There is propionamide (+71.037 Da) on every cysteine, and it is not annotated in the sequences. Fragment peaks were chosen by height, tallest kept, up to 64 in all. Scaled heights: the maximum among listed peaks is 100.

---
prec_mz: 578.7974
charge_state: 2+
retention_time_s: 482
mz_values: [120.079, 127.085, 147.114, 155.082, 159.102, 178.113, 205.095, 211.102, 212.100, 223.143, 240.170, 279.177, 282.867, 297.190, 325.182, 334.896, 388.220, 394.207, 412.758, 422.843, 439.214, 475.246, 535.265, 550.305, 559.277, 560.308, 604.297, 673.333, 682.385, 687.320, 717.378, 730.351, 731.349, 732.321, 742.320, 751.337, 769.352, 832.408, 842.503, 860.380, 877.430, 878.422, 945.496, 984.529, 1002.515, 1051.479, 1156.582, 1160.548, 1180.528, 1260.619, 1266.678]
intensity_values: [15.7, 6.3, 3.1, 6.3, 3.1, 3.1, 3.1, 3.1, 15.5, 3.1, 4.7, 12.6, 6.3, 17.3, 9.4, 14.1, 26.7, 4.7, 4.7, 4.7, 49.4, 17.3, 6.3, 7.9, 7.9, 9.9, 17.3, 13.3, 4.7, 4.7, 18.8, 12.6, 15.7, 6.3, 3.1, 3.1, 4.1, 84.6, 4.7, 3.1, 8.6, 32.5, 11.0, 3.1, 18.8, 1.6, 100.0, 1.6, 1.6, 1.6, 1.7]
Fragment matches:
p	1156.582
y(8)	832.408
y(4)	388.220
y(7)	717.378
y(10)	1002.515
y(5)	475.246
y(6)	604.297
b(3)	212.100
y(9)	945.496
a(2)	127.085
b(2)	155.082
y(1)	147.114
Best match: GPGIDIESPSGK (confidence 0.99)
Mods: none | Chemical formula: C49H81N13O19 | Error: +2.7 ppm | Backbone bonds with an ion: 8 of 11 | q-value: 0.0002 | Source protein: PDZ domain-containing protein (A0A8P4KK15) | Taxon: Dicentrarchus labrax | Measured neutral mass: 1155.580 Da | Order not fixed by the main ion series: G1-P2, P9-G11

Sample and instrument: Sample origin: Dicentrarchus labrax. The proteins had been digested by trypsin. The experiment used TripleTOF 5600 as its mass spectrometer.